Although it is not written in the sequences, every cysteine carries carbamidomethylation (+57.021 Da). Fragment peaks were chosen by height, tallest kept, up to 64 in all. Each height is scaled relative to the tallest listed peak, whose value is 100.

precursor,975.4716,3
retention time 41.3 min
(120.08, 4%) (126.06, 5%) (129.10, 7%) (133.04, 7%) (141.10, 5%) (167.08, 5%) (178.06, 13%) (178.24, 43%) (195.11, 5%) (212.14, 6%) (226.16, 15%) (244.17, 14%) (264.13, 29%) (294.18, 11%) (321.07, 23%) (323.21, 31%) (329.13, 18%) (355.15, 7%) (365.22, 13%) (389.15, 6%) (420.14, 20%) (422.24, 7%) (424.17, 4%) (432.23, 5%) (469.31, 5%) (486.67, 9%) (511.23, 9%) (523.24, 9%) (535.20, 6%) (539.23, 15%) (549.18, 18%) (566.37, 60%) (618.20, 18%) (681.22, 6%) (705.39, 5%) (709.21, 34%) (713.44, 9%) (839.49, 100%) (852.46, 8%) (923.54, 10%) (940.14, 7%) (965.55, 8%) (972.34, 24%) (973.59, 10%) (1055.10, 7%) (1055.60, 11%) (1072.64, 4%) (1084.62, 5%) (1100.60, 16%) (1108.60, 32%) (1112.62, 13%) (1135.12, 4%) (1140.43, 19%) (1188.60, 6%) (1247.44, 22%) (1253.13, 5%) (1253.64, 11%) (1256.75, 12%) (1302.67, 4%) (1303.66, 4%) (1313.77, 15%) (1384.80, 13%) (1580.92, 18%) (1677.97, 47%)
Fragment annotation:
120.08: immonium F
129.10: y1-H2O
133.04: a1
195.11: int(PP)
226.16: y2-H2O
244.17: y2
294.18: int(PPV)
321.07: b2
323.21: int(PPK)
329.13: int(CPA)
365.22: int(APPV)
389.15: int(CVE)
420.14: b3
422.24: int(PPVAG)
469.31: y4
539.23: int(PP(ox)CPA)
549.18: b4
566.37: y5
709.21: b5
713.44: y6
839.49: y16^2+
923.54: y18^2+
973.59: y8
1108.60: y21^2+
1188.60: y22^2+
1247.44: b10
1253.13: y23^2+
1253.64: y23^2+ 13C
1256.75: y11
1302.67: y24^2+
1313.77: y12
1384.80: y13
1580.92: y15
1677.97: y16
ID: CCVECPP(ox)CPAPPVAGPSVFLFPPKPK, probability 35%; alternatively CCVECP(ox)PCPAPPVAGPSVFLFPPKPK, probability 35%; alternatively anything else, probability 30%

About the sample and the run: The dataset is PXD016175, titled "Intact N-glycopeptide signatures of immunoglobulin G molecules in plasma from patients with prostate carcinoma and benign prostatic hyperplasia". The sample is from Homo sapiens. Sample conditions: material: blood plasma, purified IgG; clinical group: prostate carcinoma; extract: HILIC N-glycopeptide enrichment. The digestion used trypsin. Tandem mass spectra were obtained on Orbitrap Fusion Lumos by means of HCD fragmentation.